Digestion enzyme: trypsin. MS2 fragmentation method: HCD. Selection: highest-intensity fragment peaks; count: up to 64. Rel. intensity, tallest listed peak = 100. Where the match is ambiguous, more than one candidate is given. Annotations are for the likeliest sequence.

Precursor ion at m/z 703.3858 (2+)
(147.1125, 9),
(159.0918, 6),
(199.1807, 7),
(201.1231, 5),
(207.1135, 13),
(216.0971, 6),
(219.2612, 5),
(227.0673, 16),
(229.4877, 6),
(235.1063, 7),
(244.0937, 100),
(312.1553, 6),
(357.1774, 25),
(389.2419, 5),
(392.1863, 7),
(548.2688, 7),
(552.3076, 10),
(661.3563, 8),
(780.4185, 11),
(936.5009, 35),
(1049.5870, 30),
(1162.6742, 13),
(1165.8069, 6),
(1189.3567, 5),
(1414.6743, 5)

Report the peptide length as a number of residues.
Number of residues: 12.

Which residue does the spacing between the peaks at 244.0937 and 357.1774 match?
Gap: 113.0837 | Match: leucine or isoleucine (L/I) | Residue mass: 113.0841

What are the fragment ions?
{"y1": 147.11, "y3": 389.24, "y4": 552.31, "y6": 780.42, "y8": 936.50, "y9": 1049.59, "y10": 1162.67, "b2": 244.09, "b3": 357.18, "b2-NH3": 227.07, "a2": 216.10}

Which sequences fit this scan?
DQILGVLDYLEK
Conf.: firm, 99%
Other contenders: n/a

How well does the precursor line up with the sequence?
Theory gives m/z 703.3823; the error is then +5.0 ppm.

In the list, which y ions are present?
y1, y3, y4, y6, y8, y9 and y10.